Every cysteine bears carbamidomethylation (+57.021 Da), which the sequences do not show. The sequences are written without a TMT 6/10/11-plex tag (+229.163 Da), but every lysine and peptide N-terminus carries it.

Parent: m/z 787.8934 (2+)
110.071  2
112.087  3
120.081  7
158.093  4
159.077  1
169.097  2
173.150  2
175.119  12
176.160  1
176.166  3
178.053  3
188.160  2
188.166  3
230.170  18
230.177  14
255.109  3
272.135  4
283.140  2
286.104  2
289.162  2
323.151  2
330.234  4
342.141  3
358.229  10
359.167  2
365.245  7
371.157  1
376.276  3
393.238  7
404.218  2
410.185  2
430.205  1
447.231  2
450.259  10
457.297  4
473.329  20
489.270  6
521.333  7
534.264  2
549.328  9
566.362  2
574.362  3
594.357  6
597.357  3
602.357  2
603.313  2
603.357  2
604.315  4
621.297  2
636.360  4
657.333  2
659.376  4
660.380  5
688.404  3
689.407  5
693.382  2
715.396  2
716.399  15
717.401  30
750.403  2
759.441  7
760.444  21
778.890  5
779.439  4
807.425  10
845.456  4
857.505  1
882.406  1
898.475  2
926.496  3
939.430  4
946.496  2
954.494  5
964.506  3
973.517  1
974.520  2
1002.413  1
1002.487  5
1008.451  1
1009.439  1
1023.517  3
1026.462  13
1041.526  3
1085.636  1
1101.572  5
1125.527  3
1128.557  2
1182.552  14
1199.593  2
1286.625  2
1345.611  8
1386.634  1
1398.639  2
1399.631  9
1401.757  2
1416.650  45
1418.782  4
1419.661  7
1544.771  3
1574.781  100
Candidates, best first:
- YGVSGGGFSSASNR - almost certain
Chemical formula: C64[13C]4H104N19[15N]O23
Precursor error: +2.2 ppm
Share of listed intensity explained: 46%
Bond coverage: 13 of 13
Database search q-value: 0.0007
Protein match: Keratin, type II cytoskeletal 3 (KRT3, P12035)
Position in protein: 597-610
Neutral mass: 1573.772 Da
Labelled peaks:
  1574.78 precursor
  230.17 cleaved tag
  1182.55 y13
  1026.46 y11
  175.12 y1
  450.26 b2
  807.43 b7
  549.33 b3
  365.25 a1
  521.33 a3
  393.24 b1
  120.08 imm. F
  954.49 b8
  778.89 precursor-H2O 2+
  272.14 y2-NH3
  636.36 b4
  158.09 y1-NH3
  939.43 y10
  112.09 imm. R-NH3
  926.50 a8
  1023.52 b9-H2O
  1041.53 b9
  1125.53 y12
  693.38 b5
  1128.56 b10
  750.40 b6
  289.16 y2
  359.17 y3-NH3
  447.23 y4
  534.26 y5
  1286.63 b12
  621.30 y6
  1199.59 b11
  430.21 y4-NH3
  1008.45 y11-H2O
  1009.44 y11-NH3
  882.41 y9

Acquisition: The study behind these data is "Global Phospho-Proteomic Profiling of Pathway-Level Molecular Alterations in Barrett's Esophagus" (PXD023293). In terms of species, the sample is from Homo sapiens. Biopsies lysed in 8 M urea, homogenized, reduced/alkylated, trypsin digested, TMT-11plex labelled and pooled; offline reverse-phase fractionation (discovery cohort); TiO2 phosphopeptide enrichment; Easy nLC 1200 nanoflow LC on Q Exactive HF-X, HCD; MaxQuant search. The sample: material: esophageal biopsy; multiplexed: Barrett's esophagus, paired adjacent normal and non-Barrett's control biopsies. Proteins were subjected to digestion with trypsin. Source instrument: Q Exactive HF-X. Fragments with a clear isotope pattern were recalculated as singly charged ions.